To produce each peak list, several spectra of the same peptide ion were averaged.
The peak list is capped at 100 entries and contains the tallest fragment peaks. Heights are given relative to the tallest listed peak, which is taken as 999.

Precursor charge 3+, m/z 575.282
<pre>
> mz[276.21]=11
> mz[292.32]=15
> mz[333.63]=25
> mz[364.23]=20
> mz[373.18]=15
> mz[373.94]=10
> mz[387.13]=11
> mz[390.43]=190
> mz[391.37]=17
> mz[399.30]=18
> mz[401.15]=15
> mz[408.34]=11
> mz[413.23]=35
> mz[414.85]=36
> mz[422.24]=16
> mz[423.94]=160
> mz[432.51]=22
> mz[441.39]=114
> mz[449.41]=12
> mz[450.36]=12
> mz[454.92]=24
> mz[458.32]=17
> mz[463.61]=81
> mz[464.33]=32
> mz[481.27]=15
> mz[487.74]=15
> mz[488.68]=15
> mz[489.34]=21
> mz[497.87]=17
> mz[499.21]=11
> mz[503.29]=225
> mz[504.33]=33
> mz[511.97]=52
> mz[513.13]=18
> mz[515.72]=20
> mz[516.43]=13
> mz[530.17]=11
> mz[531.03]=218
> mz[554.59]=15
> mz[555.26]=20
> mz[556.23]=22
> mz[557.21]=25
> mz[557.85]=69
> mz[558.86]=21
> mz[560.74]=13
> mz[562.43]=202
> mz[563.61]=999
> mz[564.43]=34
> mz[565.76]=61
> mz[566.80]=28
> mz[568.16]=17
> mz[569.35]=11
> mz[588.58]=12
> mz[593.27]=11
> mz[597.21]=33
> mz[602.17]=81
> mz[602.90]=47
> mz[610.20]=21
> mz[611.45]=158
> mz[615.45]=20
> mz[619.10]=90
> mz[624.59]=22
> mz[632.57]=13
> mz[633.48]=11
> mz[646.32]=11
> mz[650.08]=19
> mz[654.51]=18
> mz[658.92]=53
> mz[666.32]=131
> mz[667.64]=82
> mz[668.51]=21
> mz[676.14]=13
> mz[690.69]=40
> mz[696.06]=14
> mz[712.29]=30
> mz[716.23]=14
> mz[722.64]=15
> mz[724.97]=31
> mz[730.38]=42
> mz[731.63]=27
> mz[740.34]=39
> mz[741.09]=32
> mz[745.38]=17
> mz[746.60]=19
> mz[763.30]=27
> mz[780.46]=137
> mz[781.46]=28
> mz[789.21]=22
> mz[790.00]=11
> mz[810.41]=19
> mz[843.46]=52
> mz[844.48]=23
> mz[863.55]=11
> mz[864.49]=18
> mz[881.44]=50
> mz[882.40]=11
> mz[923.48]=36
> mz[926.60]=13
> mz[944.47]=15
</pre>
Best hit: KYS(ph)LGTLTNYINEK
Reliability: highly likely, 95%
Lower-ranked matches: none in contention
Elemental formula: C74H119N18O27P
Monoisotopic mass: 1722.8230 Da
Matched intensity: 34%
Bond coverage: 6 of 13
Order not fixed by the main ion series: K1-T6, I11-N12, E13-K14
Assignments:
b8-H3PO4++ 423.94
y7++ 441.39
y4 503.29
y4 isotope 504.33
b10-H3PO4++ 562.43
b10++ 611.45
b11-H3PO4++ 619.10
y5 666.32
b11++ or y12-H3PO4++ 667.64
b12++ 724.97
b6 730.38
b13-H3PO4++ 740.34
y6 780.46
y6 isotope 781.46
b7 843.46
b7 isotope 844.48
y7 881.44
y7 isotope 882.40

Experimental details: Material from Plasmodium falciparum was analysed. Method used for fragmentation: CID. Fragment tolerance: 0.5 m/z.